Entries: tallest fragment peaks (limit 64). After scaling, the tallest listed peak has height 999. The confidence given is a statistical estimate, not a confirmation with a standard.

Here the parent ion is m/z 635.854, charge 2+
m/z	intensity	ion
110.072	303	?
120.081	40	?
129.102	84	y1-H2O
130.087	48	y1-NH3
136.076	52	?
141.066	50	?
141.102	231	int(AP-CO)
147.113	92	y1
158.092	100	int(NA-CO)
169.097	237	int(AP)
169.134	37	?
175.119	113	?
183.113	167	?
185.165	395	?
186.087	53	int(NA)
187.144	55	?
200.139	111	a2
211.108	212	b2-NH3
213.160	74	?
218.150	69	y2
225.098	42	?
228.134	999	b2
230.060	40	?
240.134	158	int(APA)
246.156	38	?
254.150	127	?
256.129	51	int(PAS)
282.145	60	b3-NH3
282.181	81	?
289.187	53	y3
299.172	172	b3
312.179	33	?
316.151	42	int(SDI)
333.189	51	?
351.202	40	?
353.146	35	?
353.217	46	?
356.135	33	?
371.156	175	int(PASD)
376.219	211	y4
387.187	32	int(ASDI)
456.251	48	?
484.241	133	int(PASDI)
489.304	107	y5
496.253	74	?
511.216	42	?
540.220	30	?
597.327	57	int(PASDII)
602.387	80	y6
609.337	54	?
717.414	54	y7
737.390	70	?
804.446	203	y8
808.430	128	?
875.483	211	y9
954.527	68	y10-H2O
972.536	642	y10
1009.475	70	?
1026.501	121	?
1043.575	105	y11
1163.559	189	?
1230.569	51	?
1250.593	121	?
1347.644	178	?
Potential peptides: {"LNAPASDIISAAK": "99%"}
Chemical formula: C55H95N15O19; Neutral mass: 1269.693 Da

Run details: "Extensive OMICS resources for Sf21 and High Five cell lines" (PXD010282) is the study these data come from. Species in the dataset: Spodoptera frugiperda and Trichoplusia ni. Experimental condition: strain: Sf21; material: cells; extract: tryptic peptides, high pH reversed-phase prefractionated; method: MaxQuant Andromeda peak list, HCD FTMS. The proteins underwent trypsin digestion. Peaks come from MaxQuant's processed lists, in which most multiply charged fragments are given as 1+.